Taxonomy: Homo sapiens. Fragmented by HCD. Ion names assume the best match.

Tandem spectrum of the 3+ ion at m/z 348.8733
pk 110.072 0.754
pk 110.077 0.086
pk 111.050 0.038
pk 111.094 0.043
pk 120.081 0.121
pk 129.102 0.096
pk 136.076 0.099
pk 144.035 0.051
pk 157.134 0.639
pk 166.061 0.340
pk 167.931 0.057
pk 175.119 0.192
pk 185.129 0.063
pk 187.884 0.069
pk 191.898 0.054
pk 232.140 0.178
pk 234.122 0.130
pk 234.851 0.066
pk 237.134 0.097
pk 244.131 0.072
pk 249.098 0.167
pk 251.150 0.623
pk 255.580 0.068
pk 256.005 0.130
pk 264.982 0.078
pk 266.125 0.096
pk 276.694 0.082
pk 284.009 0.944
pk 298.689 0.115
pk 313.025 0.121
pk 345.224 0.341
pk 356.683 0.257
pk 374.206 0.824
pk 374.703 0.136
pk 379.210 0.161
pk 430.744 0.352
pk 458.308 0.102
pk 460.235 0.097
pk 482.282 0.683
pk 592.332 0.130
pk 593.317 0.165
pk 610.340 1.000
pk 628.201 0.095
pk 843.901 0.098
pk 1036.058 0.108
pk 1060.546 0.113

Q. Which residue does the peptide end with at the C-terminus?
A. Arginine [R].

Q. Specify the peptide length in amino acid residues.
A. Residues: 9.

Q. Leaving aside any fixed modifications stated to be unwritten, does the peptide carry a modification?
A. Nope.

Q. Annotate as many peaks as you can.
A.
mz,ion
175.12,y1 +R
232.14,y2 +G
345.22,y3 +L
482.28,y4 +H
610.34,y5 +Q
374.21,y6++ +H
430.74,y7++ +I
185.13,b2 +AI
593.32,y5-NH3
157.13,a2
251.15,IH internal
266.13,HQ internal
379.21,IHQ internal
110.07,imm. H

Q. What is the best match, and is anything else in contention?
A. {"AIIHQHLGR": 0.99}

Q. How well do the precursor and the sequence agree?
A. Since the calculated m/z is 348.8736, the error works out to -0.7 ppm.